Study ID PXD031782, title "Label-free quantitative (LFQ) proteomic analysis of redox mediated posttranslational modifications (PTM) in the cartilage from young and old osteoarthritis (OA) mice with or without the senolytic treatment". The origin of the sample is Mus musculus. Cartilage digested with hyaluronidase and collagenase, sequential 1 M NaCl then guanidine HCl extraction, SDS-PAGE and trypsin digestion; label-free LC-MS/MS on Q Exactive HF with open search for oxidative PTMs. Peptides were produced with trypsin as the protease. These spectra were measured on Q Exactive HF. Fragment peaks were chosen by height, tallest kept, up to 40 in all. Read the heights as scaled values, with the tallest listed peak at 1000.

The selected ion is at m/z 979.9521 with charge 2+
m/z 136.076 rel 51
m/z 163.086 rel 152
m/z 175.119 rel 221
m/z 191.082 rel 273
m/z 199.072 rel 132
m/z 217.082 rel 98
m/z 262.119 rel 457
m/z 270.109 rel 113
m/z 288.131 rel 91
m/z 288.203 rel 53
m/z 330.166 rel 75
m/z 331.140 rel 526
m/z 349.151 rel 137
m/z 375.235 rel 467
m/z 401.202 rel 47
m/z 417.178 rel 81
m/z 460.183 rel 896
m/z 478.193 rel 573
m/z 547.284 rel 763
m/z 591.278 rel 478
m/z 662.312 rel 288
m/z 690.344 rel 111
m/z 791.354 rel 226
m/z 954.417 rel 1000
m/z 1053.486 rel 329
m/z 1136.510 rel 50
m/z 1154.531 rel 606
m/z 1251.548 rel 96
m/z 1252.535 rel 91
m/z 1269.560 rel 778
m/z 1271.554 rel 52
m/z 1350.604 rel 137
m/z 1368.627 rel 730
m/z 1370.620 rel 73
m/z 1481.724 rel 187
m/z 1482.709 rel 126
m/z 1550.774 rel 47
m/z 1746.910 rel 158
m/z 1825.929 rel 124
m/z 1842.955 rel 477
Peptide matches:
  [Carbamyl]-FASEIVDTVYEDGDSIR, strong, 90%
Formula: C84H127N21O33 | Monoisotopic mass: 1957.8905 Da | Explained intensity: 87% | Backbone bonds with an ion: 15 of 16 | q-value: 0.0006 | Protein match: Collagen alpha-3(VI) chain (Col6a3, E9PWQ3) | Protein positions: 1658-1674 | Protein's organism: Mus musculus | Stretches of unproven order: G13-D14
Peak annotations:
m/z 136.076 rel 51 ion imm(Y)
m/z 163.086 rel 152 ion a1+
m/z 175.119 rel 221 ion y1+
m/z 191.082 rel 273 ion b1+
m/z 199.072 rel 132 ion int. SE-H2O
m/z 217.082 rel 98 ion int. SE
m/z 262.119 rel 457 ion b2+
m/z 270.109 rel 113 ion unknown
m/z 288.131 rel 91 ion unknown
m/z 288.203 rel 53 ion y2+
m/z 330.166 rel 75 ion int. SEI
m/z 331.140 rel 526 ion b3-H2O+
m/z 349.151 rel 137 ion b3+
m/z 375.235 rel 467 ion y3+
m/z 401.202 rel 47 ion int. ASEI
m/z 417.178 rel 81 ion unknown
m/z 460.183 rel 896 ion b4-H2O+
m/z 478.193 rel 573 ion b4+
m/z 547.284 rel 763 ion y5+
m/z 591.278 rel 478 ion b5+
m/z 662.312 rel 288 ion y6+
m/z 690.344 rel 111 ion b6+
m/z 791.354 rel 226 ion y7+
m/z 954.417 rel 1000 ion y8+
m/z 1053.486 rel 329 ion y9+
m/z 1136.510 rel 50 ion unknown
m/z 1154.531 rel 606 ion y10+
m/z 1251.548 rel 96 ion y11-H2O+
m/z 1252.535 rel 91 ion y11-NH3+
m/z 1269.560 rel 778 ion y11+
m/z 1271.554 rel 52 ion unknown
m/z 1350.604 rel 137 ion unknown
m/z 1368.627 rel 730 ion y12+
m/z 1370.620 rel 73 ion unknown
m/z 1481.724 rel 187 ion y13+
m/z 1482.709 rel 126 ion unknown
m/z 1550.774 rel 47 ion unknown
m/z 1746.910 rel 158 ion unknown
m/z 1825.929 rel 124 ion unknown
m/z 1842.955 rel 477 ion unknown